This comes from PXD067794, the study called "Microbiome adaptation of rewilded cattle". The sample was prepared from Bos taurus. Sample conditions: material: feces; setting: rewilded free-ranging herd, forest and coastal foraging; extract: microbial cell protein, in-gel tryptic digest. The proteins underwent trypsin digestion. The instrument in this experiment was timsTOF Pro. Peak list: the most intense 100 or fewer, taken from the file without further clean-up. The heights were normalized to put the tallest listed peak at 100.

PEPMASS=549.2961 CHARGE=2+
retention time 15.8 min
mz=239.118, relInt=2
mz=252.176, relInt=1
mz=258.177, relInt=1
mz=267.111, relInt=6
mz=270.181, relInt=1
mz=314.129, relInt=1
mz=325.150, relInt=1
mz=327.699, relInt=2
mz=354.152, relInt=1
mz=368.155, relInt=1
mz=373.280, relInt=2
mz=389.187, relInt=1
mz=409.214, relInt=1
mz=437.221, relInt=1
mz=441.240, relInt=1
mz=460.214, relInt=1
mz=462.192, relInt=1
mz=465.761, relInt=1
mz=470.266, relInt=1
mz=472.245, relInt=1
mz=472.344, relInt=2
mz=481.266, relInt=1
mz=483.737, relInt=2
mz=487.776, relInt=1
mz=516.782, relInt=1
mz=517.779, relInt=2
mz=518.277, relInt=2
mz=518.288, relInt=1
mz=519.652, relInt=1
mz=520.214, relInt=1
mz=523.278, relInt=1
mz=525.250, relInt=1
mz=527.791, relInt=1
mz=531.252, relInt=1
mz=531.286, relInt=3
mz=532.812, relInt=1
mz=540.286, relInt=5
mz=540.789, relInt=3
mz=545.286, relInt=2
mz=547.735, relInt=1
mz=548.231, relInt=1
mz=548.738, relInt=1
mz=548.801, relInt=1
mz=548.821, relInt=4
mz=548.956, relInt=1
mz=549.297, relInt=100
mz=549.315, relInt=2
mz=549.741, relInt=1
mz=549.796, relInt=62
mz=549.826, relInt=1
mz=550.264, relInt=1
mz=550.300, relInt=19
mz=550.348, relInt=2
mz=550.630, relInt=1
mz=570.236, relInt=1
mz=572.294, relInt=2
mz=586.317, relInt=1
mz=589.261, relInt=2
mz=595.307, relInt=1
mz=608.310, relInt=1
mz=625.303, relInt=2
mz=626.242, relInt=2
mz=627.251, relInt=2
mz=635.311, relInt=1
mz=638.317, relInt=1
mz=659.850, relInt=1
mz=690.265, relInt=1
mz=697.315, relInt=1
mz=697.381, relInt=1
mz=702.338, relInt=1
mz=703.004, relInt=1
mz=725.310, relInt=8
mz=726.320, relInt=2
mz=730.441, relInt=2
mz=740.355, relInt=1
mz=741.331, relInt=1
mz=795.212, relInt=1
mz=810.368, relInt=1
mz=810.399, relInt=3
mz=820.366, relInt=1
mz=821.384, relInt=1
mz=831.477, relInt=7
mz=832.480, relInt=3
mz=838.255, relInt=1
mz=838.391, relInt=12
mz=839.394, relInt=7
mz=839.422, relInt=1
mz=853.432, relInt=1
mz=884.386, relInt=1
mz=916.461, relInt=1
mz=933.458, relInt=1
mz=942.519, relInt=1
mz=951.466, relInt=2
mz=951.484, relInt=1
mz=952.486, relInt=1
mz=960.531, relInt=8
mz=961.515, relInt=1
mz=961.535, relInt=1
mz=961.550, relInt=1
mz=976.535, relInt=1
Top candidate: HETQ(+0.98)EVLIK
Match probability: 98%
Alternative assignments: none in contention
Formula: C48H80N12O17
Monoisotopic mass: 1096.5764 Da
Precursor error: +1.1 ppm
Order not fixed by the main ion series: Q4-E5
Peak annotations: y3+ at 373.280 | y4+ at 472.344 | y6+ at 730.441 | y7+ at 831.477 | y8+ at 960.531 | b2+ at 267.111 | b3+ at 368.155 | b5+ at 626.242 | b6+ at 725.310 | b7+ at 838.391 | b8+ at 951.484 | y8-H2O+ at 942.519 | y8-NH3++ at 472.245 | b6-H2O++ at 354.152 | b8-H2O+ at 933.458 | a2+ at 239.118 | a6+ at 697.315 | a7+ at 810.399 | prec-H2O++ at 540.286 | prec++ at 549.297 | prec-H2O++ isotope at 540.789 | prec++ isotope at 549.796 | prec++ 2nd isotope at 550.300 | b6+ isotope at 726.320 | y7+ isotope at 832.480 | b7+ isotope at 839.394 | y8+ isotope at 961.535